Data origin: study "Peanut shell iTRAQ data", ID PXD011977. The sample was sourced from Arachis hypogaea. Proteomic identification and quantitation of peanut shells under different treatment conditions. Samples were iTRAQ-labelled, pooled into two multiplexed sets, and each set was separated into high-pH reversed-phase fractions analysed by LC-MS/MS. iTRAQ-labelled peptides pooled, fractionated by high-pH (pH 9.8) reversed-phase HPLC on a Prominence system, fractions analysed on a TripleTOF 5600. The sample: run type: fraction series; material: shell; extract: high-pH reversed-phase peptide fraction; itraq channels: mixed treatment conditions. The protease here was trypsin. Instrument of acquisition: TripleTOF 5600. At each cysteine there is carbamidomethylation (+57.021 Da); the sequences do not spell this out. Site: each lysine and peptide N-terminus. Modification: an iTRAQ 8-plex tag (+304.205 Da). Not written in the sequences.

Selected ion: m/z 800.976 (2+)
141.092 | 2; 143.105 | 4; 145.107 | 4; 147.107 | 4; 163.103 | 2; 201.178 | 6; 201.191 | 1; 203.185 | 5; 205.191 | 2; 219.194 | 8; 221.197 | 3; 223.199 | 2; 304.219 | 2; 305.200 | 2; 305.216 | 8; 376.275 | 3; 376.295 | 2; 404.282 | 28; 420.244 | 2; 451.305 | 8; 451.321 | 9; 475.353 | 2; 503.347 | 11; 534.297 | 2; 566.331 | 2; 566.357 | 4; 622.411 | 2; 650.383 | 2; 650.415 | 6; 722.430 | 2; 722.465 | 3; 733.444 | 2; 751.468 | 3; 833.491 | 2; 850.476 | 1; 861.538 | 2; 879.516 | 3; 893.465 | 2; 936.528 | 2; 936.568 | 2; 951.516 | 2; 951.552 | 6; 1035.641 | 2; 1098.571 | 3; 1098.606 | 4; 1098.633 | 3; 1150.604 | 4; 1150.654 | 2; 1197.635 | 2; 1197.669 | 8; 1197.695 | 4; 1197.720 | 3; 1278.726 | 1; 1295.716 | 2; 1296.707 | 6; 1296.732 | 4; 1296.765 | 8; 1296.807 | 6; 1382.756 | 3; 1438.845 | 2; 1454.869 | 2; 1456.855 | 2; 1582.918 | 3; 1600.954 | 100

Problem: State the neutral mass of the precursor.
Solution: (m/z − 1.00728) × 2 = 1599.937 Da.

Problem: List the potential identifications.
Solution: {"VVFTQGVDK": "99%"}

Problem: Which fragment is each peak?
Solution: {"b1": 404.282, "y1": 451.321, "a2": 475.353, "b2": 503.347, "a3": 622.411, "b3": 650.415, "y4": 722.430, "b4-H2O": 733.444, "b4": 751.468, "b5": 879.516, "b6": 936.528, "y6": 951.552, "y7": 1098.606, "b8": 1150.654, "y8": 1197.669, "precursor": 1600.954}

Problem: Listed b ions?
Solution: b1, b2, b3, b4, b5, b6 and b8.